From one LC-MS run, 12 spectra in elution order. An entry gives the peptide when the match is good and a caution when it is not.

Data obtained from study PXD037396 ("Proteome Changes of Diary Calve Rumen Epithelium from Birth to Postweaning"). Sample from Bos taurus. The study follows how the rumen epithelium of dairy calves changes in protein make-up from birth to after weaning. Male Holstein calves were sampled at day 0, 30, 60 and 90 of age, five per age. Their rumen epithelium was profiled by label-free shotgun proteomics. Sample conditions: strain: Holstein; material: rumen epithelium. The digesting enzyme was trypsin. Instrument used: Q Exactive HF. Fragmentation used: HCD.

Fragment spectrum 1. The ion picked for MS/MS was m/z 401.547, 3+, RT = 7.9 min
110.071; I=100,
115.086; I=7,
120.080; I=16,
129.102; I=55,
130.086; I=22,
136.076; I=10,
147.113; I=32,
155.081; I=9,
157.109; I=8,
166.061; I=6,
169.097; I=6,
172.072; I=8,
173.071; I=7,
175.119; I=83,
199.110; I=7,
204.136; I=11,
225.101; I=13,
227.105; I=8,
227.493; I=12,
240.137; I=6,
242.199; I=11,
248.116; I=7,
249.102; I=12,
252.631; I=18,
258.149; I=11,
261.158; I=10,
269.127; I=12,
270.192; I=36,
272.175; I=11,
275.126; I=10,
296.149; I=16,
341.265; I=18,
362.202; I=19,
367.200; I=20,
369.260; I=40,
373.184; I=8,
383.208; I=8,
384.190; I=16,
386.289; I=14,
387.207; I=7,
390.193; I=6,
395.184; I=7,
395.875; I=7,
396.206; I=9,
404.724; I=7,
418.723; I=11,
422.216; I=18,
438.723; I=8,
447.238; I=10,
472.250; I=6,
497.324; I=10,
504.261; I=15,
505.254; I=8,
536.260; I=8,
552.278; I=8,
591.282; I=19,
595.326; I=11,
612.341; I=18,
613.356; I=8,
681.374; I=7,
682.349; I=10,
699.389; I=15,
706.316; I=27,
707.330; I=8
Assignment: RIVQN[+0.9840]SHGYK
Chance of being right: 0.99
Modified residues: deamidation on N5
Matched intensity: 56%
Species: Bos taurus
Measured neutral mass: 1201.619 Da
Explained peaks:
mz,ion
147.113,y_1
367.200,y_3
504.261,y_4
252.631,y_4²⁺
591.282,y_5
296.149,y_5²⁺
706.316,y_6
270.192,b_2
369.260,b_3
497.324,b_4
612.341,b_5
699.389,b_6
418.723,b_7²⁺
447.238,b_8²⁺
129.102,y_1-H2O
130.086,y_1-NH3
595.326,b_5-NH3
681.374,b_6-H2O
682.349,b_6-NH3
438.723,b_8-NH3²⁺
242.199,a_2
341.265,a_3
395.875,precursor-NH3³⁺
110.071,immonium H
136.076,immonium Y
396.206,precursor-NH3³⁺ M+1

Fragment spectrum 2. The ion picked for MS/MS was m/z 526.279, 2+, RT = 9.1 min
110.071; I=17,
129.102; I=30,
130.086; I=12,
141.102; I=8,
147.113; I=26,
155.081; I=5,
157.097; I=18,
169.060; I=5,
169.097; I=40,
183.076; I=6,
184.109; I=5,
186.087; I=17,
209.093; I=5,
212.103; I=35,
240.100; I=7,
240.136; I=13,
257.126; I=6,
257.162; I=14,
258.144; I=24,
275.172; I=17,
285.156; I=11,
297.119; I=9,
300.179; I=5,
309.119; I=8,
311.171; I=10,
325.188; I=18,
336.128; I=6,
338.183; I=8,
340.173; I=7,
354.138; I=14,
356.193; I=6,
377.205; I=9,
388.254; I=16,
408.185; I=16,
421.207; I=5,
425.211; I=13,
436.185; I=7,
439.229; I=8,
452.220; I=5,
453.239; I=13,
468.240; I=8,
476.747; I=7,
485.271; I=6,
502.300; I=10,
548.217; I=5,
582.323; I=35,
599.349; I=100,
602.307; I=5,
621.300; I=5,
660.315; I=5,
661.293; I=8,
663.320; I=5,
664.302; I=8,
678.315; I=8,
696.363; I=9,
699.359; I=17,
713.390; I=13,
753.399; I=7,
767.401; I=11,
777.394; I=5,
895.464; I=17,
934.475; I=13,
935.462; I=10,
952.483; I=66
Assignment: none found
Measured neutral mass: 1050.543 Da

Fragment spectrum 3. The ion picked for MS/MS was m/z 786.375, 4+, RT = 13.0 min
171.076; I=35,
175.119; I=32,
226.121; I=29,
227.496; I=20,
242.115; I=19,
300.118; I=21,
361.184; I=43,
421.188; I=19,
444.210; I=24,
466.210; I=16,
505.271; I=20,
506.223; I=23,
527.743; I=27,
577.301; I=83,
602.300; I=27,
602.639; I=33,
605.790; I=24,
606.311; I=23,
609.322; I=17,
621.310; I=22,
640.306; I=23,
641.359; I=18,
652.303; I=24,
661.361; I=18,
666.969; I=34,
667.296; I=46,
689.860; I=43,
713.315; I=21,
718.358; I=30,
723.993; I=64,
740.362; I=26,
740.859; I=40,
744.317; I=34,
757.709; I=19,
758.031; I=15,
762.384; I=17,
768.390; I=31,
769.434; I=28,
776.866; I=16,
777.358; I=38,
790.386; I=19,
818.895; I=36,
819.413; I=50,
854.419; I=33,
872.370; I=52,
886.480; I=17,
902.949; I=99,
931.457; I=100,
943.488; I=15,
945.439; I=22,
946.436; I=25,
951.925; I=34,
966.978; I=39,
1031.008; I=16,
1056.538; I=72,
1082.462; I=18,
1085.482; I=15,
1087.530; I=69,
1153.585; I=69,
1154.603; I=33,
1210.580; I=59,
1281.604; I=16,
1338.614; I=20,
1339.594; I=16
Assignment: unassigned
Measured neutral mass: 3141.471 Da

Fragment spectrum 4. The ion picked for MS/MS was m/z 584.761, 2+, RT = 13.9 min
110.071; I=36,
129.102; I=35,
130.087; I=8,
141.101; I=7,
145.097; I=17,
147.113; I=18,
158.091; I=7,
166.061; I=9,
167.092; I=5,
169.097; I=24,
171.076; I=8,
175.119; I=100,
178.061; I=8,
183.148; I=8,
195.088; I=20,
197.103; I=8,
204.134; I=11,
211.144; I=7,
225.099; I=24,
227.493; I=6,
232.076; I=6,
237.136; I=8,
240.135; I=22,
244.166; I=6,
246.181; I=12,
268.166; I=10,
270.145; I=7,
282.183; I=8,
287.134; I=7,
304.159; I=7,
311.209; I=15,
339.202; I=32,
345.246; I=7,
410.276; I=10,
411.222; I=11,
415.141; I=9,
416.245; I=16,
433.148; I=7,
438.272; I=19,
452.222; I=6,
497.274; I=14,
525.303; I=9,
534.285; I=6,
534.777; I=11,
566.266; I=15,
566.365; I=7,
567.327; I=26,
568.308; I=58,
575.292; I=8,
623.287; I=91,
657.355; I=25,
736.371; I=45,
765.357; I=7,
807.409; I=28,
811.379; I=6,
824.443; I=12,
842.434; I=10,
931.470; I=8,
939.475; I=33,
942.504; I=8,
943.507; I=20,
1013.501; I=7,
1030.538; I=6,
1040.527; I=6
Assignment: GGSC[+57.0215]AIGGGYGGR
Chance of being right: 0.99
Modified residues: carbamidomethylation on C4
Matched intensity: 29%
Measured neutral mass: 1167.507 Da
Explained peaks:
mz,ion
175.119,y_1
452.222,y_4
566.266,y_6
623.287,y_7
736.371,y_8
807.409,y_9
433.148,b_5
158.091,y_1-NH3
415.141,b_5-H2O

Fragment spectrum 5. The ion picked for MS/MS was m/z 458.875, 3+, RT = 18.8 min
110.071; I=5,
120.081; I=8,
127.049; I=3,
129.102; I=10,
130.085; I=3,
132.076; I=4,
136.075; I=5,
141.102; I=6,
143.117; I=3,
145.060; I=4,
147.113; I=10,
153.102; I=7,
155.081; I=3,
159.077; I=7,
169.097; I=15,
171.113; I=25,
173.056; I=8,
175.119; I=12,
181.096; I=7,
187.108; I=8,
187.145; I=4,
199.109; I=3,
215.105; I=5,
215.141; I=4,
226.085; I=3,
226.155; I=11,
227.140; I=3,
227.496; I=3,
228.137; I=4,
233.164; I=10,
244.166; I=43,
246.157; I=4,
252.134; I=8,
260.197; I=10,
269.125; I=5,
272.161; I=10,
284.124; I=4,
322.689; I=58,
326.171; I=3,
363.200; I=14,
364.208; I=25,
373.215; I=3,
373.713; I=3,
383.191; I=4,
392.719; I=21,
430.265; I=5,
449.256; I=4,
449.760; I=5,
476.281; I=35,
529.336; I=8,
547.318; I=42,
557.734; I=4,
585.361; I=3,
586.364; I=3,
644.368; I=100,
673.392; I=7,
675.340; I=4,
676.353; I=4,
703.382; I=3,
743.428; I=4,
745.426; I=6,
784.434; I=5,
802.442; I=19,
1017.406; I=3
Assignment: IFPGN[+0.9840]MDNNSHK
Chance of being right: 0.15
Other candidates: IFPGNMDNN[+0.9840]SHK [0.10]; IFPGNMDN[+0.9840]NSHK [0.10]
Measured neutral mass: 1373.603 Da
Explained peaks for the leading candidate:
mz,ion
147.113,y_1
1017.406,y_9
557.734,y_10²⁺
129.102,y_1-H2O
130.085,y_1-NH3
233.164,a_2
110.071,immonium H
120.081,immonium F

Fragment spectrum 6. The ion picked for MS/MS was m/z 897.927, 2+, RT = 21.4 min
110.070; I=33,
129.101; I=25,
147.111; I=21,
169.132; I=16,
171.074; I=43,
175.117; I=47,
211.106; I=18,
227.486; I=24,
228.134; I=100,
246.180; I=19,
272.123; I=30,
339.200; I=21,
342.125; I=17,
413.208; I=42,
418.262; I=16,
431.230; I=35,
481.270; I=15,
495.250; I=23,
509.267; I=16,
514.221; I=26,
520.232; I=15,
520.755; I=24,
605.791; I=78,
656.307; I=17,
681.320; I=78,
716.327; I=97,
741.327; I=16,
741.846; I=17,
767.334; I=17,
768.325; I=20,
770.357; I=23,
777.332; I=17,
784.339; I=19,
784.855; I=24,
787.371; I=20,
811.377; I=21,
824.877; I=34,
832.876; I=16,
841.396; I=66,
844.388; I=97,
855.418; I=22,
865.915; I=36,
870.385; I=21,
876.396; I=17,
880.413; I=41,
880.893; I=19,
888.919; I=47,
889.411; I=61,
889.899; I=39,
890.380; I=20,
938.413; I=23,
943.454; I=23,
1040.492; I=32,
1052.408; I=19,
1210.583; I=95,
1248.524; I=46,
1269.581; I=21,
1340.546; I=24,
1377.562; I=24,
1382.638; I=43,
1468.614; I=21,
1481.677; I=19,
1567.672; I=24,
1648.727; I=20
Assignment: VQVQDNEGC[+57.0215]PVEATVK plus a sodium ion in place of a proton (+21.982 Da), site not determined
Chance of being right: 0.40
Measured neutral mass: 1793.839 Da
Explained peaks:
mz,ion
147.111,y_1
246.180,y_2
418.262,y_4
1340.546,y_12
1468.614,y_13
1567.672,y_14
784.339,y_14²⁺
228.134,b_2
1052.408,b_9
1248.524,b_11
1377.562,b_12
1648.727,b_15
129.101,y_1-H2O
943.454,y_9-NH3
211.106,b_2-NH3
888.919,precursor-H2O²⁺
889.411,precursor-NH3²⁺

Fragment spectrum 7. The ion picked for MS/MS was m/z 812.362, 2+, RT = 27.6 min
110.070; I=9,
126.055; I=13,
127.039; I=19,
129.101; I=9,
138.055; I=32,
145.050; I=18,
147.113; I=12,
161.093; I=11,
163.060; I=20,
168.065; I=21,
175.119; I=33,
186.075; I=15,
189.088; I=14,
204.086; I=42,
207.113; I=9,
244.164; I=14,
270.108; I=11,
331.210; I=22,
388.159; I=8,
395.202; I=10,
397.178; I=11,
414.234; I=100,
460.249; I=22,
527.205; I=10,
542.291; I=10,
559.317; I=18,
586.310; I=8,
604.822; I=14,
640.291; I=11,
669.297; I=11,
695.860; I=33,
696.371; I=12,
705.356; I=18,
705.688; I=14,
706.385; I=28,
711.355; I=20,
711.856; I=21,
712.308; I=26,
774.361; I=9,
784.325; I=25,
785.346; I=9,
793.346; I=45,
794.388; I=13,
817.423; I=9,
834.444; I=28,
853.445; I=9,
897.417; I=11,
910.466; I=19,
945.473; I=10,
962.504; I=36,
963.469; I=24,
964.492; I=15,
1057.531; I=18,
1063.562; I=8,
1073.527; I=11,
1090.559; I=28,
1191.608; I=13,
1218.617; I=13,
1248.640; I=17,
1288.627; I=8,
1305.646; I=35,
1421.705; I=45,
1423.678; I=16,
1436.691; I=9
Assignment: LSPGDEQIN[+0.9840]C[+57.0215]FNTK
Chance of being right: 0.75
Measured neutral mass: 1622.709 Da
Explained peaks:
mz,ion
147.113,y_1
669.297,y_5
784.325,y_6
897.417,y_7
712.308,y_12²⁺
129.101,y_1-H2O

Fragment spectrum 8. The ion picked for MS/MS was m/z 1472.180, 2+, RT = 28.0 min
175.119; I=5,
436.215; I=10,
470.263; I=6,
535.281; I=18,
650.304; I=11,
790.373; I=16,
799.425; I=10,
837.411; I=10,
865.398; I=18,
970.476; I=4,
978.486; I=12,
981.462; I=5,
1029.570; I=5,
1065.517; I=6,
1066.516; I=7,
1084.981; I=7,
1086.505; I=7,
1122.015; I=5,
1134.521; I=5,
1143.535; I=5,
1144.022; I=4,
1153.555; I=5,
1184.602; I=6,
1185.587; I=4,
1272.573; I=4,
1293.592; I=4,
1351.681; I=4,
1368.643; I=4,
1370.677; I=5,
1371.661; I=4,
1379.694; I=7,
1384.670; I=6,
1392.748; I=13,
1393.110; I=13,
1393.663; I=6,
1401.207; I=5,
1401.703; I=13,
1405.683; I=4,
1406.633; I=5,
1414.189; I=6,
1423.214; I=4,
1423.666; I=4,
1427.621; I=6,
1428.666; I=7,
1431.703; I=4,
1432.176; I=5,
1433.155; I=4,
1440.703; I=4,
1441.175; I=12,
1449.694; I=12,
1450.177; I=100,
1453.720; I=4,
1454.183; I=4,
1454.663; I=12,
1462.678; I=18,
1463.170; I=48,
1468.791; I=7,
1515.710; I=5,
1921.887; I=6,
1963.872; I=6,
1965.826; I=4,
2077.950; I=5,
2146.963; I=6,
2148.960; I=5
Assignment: LLEGEDAHLSSSQ[+0.9840]FSSGSQSSRDVSSSR picked at isotope +2
Chance of being right: 0.35
Other candidates: LLEGEDAHLSSSQFSSGSQSSRDVSSSR picked at isotope +3 [0.30]; LLEGEDAHLSSSQFSSGSQ[+0.9840]SSRDVSSSR picked at isotope +2 [0.25]
Species: Bos taurus
Measured neutral mass: 2942.345 Da (M+2 peak)
Explained peaks for the leading candidate:
mz,ion
175.119,y_1
436.215,y_4
535.281,y_5
650.304,y_6
1963.872,y_19
1293.592,y_25²⁺
865.398,b_8
978.486,b_9
1065.517,b_10
1368.643,b_13
1515.710,b_14
1134.521,b_11-H2O
837.411,a_8
1462.678,precursor-NH3²⁺
1066.516,b_10 M+1
1463.170,precursor-NH3²⁺ M+1

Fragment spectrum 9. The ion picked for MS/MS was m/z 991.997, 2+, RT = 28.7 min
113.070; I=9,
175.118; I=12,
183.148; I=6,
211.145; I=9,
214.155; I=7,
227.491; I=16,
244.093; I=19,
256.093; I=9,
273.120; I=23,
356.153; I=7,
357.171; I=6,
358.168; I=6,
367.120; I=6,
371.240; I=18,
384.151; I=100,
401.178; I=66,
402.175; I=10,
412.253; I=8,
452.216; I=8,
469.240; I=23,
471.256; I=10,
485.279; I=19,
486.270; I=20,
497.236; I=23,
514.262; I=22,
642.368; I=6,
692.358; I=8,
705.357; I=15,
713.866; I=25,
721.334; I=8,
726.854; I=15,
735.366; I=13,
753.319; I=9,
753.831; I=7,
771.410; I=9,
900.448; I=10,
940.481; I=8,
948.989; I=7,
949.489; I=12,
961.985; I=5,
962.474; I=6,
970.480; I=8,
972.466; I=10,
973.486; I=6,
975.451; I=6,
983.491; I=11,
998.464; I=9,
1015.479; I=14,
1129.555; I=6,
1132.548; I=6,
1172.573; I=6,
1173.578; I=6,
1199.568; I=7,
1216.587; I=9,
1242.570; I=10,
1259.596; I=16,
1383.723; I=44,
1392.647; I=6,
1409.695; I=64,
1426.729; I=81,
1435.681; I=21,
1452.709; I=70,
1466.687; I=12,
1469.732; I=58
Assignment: none found
Measured neutral mass: 1981.979 Da

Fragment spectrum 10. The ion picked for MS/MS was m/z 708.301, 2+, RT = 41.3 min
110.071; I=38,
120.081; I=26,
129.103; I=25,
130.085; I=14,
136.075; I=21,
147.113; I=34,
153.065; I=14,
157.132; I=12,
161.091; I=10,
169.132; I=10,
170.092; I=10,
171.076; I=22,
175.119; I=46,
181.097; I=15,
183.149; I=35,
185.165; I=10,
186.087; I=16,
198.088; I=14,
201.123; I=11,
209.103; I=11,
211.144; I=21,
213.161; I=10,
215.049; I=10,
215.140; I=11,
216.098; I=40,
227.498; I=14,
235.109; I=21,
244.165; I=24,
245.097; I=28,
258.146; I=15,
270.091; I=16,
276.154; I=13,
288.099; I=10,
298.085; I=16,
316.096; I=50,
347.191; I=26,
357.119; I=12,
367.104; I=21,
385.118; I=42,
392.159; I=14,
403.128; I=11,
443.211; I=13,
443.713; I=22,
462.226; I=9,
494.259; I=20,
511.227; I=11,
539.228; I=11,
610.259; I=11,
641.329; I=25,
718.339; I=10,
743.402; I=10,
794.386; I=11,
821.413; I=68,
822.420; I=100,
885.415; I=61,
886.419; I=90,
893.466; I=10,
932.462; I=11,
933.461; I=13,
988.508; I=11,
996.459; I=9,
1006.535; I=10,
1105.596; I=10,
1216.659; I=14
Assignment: C[+39.9949]ATSQPM[+15.9949]FFAEK
Chance of being right: 0.55
Other candidates: C[+39.9949]ATSQP[+15.9949]MFFAEK [0.15]
Measured neutral mass: 1414.587 Da
Explained peaks for the leading candidate:
mz,ion
147.113,y_1
276.154,y_2
347.191,y_3
494.259,y_4
641.329,y_5
885.415,y_7
443.211,y_7²⁺
215.049,b_2
316.096,b_3
403.128,b_4
129.103,y_1-H2O
130.085,y_1-NH3
258.146,y_2-H2O
821.413,y_7-CH4SO
996.459,y_8-NH3
298.085,b_3-H2O
385.118,b_4-H2O
288.099,a_3
539.228,PM[+15.9949]FF internal
120.081,immonium F

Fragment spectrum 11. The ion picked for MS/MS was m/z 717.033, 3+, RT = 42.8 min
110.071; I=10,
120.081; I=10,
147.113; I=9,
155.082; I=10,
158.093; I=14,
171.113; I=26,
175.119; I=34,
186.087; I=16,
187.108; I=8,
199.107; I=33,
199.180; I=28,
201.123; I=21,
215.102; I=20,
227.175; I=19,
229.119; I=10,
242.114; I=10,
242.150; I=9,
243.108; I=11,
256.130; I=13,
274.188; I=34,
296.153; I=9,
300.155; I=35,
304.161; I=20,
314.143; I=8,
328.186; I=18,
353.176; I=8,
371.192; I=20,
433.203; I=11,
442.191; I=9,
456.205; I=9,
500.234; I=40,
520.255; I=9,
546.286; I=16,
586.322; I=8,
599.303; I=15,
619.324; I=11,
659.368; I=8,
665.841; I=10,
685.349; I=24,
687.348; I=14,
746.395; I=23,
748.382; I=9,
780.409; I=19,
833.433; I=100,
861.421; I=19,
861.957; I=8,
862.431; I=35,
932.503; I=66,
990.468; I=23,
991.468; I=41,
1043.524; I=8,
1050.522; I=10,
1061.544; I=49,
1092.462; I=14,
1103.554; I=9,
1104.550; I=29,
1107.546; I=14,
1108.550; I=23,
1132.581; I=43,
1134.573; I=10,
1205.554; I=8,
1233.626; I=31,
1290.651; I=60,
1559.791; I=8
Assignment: NAGAIYPADLLSTKDEEITK
Chance of being right: 0.75
Measured neutral mass: 2148.077 Da
Explained peaks:
mz,ion
147.113,y_1
619.324,y_5
1050.522,y_9
1559.791,y_14
780.409,y_14²⁺
861.957,y_15²⁺
186.087,b_2
243.108,b_3
314.143,b_4
687.348,b_7
158.093,a_2

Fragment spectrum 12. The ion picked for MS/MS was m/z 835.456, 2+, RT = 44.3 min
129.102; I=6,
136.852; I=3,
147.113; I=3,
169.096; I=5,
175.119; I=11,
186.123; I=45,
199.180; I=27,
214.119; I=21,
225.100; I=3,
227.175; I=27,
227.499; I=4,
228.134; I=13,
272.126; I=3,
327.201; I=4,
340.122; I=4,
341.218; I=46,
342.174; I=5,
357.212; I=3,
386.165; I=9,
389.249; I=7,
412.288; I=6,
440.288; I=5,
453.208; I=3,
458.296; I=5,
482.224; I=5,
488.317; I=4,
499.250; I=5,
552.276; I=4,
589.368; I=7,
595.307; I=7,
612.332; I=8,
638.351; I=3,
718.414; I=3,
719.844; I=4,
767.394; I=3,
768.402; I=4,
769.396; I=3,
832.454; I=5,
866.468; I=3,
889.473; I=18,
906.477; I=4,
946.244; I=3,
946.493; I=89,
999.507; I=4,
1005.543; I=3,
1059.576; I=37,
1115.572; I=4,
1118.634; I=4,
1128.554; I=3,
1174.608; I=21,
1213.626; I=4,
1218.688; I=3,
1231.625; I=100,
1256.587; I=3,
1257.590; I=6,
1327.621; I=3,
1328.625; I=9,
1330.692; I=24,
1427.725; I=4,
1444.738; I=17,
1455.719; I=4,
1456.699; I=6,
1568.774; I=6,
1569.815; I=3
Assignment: SHDIVLVAFGALGSQR
Chance of being right: 0.35
Other candidates: SHDIVLVAYGALGAQR [0.15]
Measured neutral mass: 1668.897 Da
Explained peaks for the leading candidate:
mz,ion
175.119,y_1
906.477,y_9
1005.543,y_10
1118.634,y_11
225.100,b_2
340.122,b_3
453.208,b_4
552.276,b_5